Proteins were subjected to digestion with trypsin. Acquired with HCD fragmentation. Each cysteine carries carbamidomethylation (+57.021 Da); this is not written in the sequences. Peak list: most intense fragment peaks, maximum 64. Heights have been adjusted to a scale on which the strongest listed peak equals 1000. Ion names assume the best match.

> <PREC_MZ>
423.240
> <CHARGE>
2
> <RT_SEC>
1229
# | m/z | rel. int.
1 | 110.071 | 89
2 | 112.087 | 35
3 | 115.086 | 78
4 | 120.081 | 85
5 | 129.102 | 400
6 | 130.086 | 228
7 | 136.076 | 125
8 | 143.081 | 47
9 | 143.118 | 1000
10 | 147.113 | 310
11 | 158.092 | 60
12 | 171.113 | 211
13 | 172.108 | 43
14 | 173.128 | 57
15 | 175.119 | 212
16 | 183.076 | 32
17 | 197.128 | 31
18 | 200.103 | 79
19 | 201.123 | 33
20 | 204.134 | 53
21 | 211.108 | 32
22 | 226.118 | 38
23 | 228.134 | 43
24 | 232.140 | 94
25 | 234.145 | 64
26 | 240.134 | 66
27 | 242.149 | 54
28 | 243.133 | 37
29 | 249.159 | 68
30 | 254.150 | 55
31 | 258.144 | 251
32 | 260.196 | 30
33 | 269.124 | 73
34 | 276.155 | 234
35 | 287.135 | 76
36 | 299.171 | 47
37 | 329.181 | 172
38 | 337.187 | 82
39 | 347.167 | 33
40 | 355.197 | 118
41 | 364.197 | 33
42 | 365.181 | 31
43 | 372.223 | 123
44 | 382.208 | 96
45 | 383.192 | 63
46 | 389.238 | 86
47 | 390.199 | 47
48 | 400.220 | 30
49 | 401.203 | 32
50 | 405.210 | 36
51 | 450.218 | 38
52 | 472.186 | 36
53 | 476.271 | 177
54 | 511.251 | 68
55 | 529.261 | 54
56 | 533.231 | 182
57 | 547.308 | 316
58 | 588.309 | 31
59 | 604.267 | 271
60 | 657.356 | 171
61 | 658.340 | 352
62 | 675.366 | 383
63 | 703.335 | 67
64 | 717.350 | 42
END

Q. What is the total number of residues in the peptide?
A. Its length is 8 residues.

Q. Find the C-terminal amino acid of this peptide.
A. That is lysine (K).

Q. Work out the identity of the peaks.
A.
y1 +K 147.113
y2 +E 276.155
y3 +I 389.238
y4 +S 476.271
y5 +A 547.308
y6 +Q 675.366
b2 +AV 171.113
b3 +Q 299.171
y1-H2O 129.102
y1-NH3 130.086
y2-H2O 258.144
y6-H2O 657.356
y6-NH3 658.340
y6-H2O 2+ 329.181
a2 143.118
QA-CO internal 172.108
SI-CO internal 173.128
QA internal 200.103
SI internal 201.123
VQ internal 228.134
IE internal 243.133
QAS-H2O internal 269.124
QAS internal 287.135
QASI internal 400.220
ASIE internal 401.203

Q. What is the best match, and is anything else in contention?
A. AVQASIEK (confident, 99%)

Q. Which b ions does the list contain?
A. b2 and b3.

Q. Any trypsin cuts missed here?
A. Zero.

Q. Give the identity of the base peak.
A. m/z 143.118: a2, the first 2 residues (AV), charge 1+, minus CO.